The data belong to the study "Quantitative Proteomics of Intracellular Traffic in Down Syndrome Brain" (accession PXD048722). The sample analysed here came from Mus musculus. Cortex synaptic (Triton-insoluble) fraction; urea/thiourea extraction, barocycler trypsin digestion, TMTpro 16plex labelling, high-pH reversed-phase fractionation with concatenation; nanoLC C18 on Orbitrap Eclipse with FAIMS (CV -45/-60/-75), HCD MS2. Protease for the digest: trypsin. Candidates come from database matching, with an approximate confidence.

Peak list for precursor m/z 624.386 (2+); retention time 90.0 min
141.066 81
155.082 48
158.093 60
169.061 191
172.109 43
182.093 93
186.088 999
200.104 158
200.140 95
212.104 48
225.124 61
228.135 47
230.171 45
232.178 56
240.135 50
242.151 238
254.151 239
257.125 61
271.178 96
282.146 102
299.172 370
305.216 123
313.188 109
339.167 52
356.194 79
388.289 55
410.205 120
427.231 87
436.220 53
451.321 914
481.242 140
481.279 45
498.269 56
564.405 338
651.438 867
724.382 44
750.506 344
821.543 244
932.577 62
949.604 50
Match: ANIQAVSLK(tmtpro)
Assignment confidence: secure
Alternative assignments: none close
PTMs: a TMTpro tag on K9
Intensity explained: 85%
From protein: Charged multivesicular body protein 2a (Chmp2a, Q9DB34)
Species: Mus musculus
Precursor neutral mass: 1246.757 Da
Order not fixed by the main ion series: A1-N2
Assigned peaks: 451.321 = y1, 564.405 = y2, 651.438 = y3, 750.506 = y4, 821.543 = y5, 949.604 = y6, 186.088 = b2, 299.172 = b3, 427.231 = b4, 498.269 = b5, 932.577 = y6-NH3, 169.061 = b2-NH3, 282.146 = b3-NH3, 410.205 = b4-NH3, 481.242 = b5-NH3, 158.093 = a2, 271.178 = a3, 172.109 = int. QA-CO, 200.104 = int. QA, 200.140 = int. NI-CO, 228.135 = int. NI, 242.151 = int. IQ, 313.188 = int. IQA, 356.194 = int. NIQ, 305.216 = cleaved tag